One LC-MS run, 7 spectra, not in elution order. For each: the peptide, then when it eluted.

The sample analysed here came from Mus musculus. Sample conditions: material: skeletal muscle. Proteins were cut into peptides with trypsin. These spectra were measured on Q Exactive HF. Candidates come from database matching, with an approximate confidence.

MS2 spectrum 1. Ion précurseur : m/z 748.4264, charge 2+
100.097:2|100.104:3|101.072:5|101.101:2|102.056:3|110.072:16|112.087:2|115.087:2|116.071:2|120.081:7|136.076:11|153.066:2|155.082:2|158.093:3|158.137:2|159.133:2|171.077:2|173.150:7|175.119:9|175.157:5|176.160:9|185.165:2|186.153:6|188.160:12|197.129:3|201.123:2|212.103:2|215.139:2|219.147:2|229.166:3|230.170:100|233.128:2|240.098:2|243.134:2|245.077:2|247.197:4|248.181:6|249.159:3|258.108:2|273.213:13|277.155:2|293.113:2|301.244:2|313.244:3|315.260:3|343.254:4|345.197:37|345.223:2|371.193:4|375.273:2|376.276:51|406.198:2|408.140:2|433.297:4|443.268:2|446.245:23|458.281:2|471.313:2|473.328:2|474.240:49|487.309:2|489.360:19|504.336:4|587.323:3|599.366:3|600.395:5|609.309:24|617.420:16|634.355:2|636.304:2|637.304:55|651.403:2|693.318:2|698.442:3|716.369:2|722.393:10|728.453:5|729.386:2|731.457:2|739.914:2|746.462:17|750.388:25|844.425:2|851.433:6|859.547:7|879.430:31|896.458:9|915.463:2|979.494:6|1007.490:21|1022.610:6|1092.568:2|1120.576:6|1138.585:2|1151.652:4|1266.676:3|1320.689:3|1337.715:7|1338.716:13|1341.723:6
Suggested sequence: (+229.16)-DEYIEQLK(+229.16) - 0.99
Identified fragments:
- immonium Q, 101.072
- immonium E, 102.056
- immonium Y, 136.076
- int(IE-CO), 215.139
- whole tag, 230.170
- int(EQ-H2O), 240.098
- int(IE), 243.134
- int(YI-CO), 249.159
- int(EQ), 258.108
- int(YI), 277.155
- int(EY), 293.113
- b1+, 345.197
- int(IEQ), 371.193
- y1+, 376.276
- int(EYI), 406.198
- a2+, 446.245
- b2+, 474.240
- y2+, 489.360
- y3-NH3+, 600.395
- a3+, 609.309
- y3+, 617.420
- b3+, 637.304
- a4+, 722.393
- y4-H2O+, 728.453
- p-NH3++, 739.914
- y4+, 746.462
- b4+, 750.388
- a5+, 851.433
- y5+, 859.547
- b5+, 879.430
- a6+, 979.494
- b6+, 1007.490
- y6+, 1022.610
- b7+, 1120.576
- y7+, 1151.652
Elution time: 52.8 minutes

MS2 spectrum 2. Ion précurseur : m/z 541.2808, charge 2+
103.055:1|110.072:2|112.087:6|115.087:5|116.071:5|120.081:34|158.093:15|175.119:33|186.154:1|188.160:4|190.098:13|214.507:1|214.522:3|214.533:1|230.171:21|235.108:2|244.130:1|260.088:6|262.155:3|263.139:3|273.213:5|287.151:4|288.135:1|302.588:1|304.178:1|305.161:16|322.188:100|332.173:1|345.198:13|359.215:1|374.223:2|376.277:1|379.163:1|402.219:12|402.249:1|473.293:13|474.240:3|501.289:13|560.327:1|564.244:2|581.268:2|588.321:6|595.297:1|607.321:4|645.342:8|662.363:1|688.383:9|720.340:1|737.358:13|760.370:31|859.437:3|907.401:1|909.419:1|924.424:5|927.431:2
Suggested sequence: (+229.16)-DGVSGDFR - 0.99
Identified fragments:
- immonium R-NH3, 112.087
- immonium F, 120.081
- y1-NH3+, 158.093
- y1+, 175.119
- whole tag, 230.171
- int(GVS), 244.130
- int(SGD), 260.088
- y2-H2O+, 304.178
- y2-NH3+, 305.161
- y2+, 322.188
- b1+, 345.198
- a2+, 374.223
- b2+, 402.219
- a3+, 473.293
- b3+, 501.289
- a4+, 560.327
- y5-NH3+, 564.244
- y5+, 581.268
- b4+, 588.321
- b5+, 645.342
- y7+, 737.358
- b6+, 760.370
Elution time: 28.1 minutes

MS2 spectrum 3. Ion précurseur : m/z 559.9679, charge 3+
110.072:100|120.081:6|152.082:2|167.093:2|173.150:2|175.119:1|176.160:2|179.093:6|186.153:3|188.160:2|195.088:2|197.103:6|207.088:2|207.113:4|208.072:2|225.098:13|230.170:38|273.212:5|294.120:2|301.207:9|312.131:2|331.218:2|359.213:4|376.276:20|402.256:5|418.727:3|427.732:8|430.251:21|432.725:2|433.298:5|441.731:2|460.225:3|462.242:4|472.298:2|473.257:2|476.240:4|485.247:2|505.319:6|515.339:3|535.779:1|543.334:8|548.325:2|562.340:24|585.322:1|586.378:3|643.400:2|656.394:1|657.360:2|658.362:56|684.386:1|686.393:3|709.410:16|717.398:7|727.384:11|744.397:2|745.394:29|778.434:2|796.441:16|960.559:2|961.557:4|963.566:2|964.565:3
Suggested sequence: (+229.16)-AEIDSHSFGEK(+229.16) - 0.99
Identified fragments:
- immonium H, 110.072
- immonium F, 120.081
- int(SH-CO), 197.103
- int(SH-H2O), 207.088
- int(SH), 225.098
- whole tag, 230.170
- a1+, 273.212
- int(SHS-H2O), 294.120
- b1+, 301.207
- int(SHS), 312.131
- y1+, 376.276
- a2+, 402.256
- b2+, 430.251
- b6-H2O++, 432.725
- b6++, 441.731
- b7-H2O++, 476.240
- b7++, 485.247
- y2+, 505.319
- a3+, 515.339
- b3+, 543.334
- y3+, 562.340
- b4+, 658.362
- y4+, 709.410
- a5+, 717.398
- b5-H2O+, 727.384
- b5+, 745.394
- y5-H2O+, 778.434
- y5+, 796.441
Elution time: 38.2 minutes

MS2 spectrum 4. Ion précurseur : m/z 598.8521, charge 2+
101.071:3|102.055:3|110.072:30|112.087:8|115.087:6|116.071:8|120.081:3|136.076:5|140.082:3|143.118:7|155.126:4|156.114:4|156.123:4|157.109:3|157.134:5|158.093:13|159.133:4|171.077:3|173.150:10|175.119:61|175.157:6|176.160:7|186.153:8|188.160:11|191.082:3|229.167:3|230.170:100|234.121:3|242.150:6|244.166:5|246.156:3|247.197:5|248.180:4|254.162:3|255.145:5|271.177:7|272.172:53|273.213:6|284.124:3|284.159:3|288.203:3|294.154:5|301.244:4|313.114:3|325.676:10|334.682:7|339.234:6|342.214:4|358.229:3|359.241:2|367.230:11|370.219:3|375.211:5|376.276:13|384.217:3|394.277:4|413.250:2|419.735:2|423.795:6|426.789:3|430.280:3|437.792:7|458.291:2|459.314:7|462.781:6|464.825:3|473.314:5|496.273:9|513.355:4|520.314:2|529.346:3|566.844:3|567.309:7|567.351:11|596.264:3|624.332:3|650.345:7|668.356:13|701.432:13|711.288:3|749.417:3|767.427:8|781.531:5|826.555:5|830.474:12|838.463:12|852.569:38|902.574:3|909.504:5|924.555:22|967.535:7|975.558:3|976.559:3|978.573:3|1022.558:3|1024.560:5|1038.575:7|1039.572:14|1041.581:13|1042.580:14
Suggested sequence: (+229.16)-HEATVAALR - 0.99
Identified fragments:
- immonium E, 102.055
- immonium H, 110.072
- immonium R-NH3, 112.087
- y1-H2O+, 157.109
- y1-NH3+, 158.093
- y1+, 175.119
- whole tag, 230.170
- int(VAA), 242.150
- y2-NH3+, 271.177
- y2+, 288.203
- b4-H2O++, 325.676
- b4++, 334.682
- a1+, 339.234
- y3-NH3+, 342.214
- y3+, 359.241
- b1+, 367.230
- b5-H2O++, 375.211
- b5++, 384.217
- y4-NH3+, 413.250
- b6++, 419.735
- y4+, 430.280
- b2+, 496.273
- y5+, 529.346
- b3+, 567.309
- b4-H2O+, 650.345
- b4+, 668.356
- y7+, 701.432
- b5-H2O+, 749.417
- b5+, 767.427
- y8+, 830.474
- b6+, 838.463
- b7+, 909.504
Elution time: 24.2 minutes

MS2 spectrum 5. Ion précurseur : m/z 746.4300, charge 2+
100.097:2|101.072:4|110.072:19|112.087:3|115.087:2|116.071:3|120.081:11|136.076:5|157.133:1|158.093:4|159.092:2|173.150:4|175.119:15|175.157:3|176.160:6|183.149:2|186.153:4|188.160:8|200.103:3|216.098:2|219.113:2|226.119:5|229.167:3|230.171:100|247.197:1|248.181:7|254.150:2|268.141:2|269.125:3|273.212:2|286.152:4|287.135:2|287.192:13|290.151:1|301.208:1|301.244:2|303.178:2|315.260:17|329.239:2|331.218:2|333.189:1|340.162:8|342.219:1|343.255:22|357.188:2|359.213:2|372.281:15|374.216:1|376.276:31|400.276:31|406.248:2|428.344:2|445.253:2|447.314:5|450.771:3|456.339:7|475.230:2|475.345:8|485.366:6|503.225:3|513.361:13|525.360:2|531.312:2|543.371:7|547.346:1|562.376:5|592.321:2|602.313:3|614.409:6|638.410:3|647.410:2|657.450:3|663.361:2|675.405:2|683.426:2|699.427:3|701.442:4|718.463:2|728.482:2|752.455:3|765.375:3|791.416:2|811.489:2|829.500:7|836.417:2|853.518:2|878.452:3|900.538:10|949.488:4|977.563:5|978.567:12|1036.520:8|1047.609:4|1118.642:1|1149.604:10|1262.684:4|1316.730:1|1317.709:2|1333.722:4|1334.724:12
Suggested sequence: (+229.16)-LLSASQAFAAQR - 0.99
Identified fragments:
- immonium Q, 101.072
- immonium R-NH3, 112.087
- immonium F, 120.081
- y1-NH3+, 158.093
- y1+, 175.119
- whole tag, 230.171
- int(ASQ-H2O), 269.125
- y2-NH3+, 286.152
- int(ASQ), 287.135
- int(AFA), 290.151
- y2+, 303.178
- a1+, 315.260
- b1+, 343.255
- y3-NH3+, 357.188
- y3+, 374.216
- a2+, 428.344
- y4+, 445.253
- b2+, 456.339
- b3-H2O+, 525.360
- b3+, 543.371
- y5+, 592.321
- b4+, 614.409
- y6+, 663.361
- b5-H2O+, 683.426
- b5+, 701.442
- y7+, 791.416
- b6-H2O+, 811.489
- b6+, 829.500
- y8+, 878.452
- b7+, 900.538
- y9+, 949.488
- y10+, 1036.520
- b8+, 1047.609
- b9+, 1118.642
- y11+, 1149.604
Elution time: 54.5 minutes

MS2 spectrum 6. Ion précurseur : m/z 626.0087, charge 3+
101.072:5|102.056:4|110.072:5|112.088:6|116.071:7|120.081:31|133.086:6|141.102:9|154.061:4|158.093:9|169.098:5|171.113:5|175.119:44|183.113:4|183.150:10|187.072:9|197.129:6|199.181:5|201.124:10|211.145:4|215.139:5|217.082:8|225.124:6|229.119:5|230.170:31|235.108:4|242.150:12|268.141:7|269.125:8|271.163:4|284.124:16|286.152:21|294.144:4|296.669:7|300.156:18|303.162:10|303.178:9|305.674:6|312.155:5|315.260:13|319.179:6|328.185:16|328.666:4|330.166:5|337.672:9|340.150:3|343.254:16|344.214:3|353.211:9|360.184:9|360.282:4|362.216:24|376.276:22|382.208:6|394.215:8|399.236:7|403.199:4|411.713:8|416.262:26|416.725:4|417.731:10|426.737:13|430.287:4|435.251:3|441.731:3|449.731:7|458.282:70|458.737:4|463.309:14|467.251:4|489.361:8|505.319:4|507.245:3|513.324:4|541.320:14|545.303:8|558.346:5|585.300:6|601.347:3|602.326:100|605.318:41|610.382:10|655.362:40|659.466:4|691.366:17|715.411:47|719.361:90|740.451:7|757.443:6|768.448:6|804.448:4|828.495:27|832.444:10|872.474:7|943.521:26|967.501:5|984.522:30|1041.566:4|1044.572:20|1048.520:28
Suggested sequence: (+229.16)-IDM(+15.99)NLTDLLGELQR - 0.99
Identified fragments:
- immonium Q, 101.072
- immonium E, 102.056
- immonium R-NH3, 112.088
- y1-NH3+, 158.093
- int(LG), 171.113
- y1+, 175.119
- int(GE), 187.072
- int(LT-H2O), 197.129
- int(DL-CO), 201.124
- int(LT), 215.139
- int(TD), 217.082
- int(DL), 229.119
- whole tag, 230.170
- int(LQ), 242.150
- y2-NH3+, 286.152
- int(LGE), 300.156
- y2+, 303.178
- int(LTD-H2O), 312.155
- a1+, 315.260
- int(LTD), 330.166
- b1+, 343.254
- y3-NH3+, 399.236
- y3+, 416.262
- a2+, 430.287
- b2+, 458.282
- b3-CH4SO+, 541.320
- y4+, 545.303
- y5-NH3+, 585.300
- y5+, 602.326
- b3+, 605.318
- b4-CH4SO+, 655.362
- a4+, 691.366
- y6+, 715.411
- b4+, 719.361
- b5-CH4SO+, 768.448
- a5+, 804.448
- y7+, 828.495
- b5+, 832.444
- y8+, 943.521
- b7-CH4SO+, 984.522
- y9+, 1044.572
- b7+, 1048.520
Elution time: 89.6 minutes

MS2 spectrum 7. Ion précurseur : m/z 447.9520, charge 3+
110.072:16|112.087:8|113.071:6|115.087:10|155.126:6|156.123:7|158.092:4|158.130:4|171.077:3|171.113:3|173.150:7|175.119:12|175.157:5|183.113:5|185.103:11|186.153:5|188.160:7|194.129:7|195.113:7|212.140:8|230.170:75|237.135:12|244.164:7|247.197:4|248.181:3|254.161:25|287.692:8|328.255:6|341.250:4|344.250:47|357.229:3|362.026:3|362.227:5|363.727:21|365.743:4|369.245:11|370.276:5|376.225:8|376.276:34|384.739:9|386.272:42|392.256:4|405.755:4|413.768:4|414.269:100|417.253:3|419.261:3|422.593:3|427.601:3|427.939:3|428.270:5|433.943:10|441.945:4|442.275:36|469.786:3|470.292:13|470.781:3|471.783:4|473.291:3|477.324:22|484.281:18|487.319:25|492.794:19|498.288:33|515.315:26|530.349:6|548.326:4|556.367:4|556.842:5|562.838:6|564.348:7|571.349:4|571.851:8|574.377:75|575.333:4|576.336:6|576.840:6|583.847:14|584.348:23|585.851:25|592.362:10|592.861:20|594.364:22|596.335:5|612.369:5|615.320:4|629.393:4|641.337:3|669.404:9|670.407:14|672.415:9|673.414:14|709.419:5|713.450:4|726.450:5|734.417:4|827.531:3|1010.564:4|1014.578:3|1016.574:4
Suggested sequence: (+229.16)-REPRPTK(+229.16) - 0.99
Identified fragments:
- immonium R-NH3, 112.087
- whole tag, 230.170
- y4+++, 244.164
- int(PR), 254.161
- y3++, 287.692
- y4-NH3++, 357.229
- y4++, 365.743
- b4-NH3++, 376.225
- y1+, 376.276
- b4++, 384.739
- b1+, 386.272
- y5-NH3++, 405.755
- y5++, 414.269
- p-H2O+++, 441.945
- p-NH3+++, 442.275
- y6-H2O++, 469.786
- y2+, 477.324
- a2+, 487.319
- b2-NH3+, 498.288
- b2+, 515.315
- y3-H2O+, 556.367
- y3+, 574.377
- b3+, 612.369
- y4-NH3+, 713.450
- y5+, 827.531
Elution time: 20.5 minutes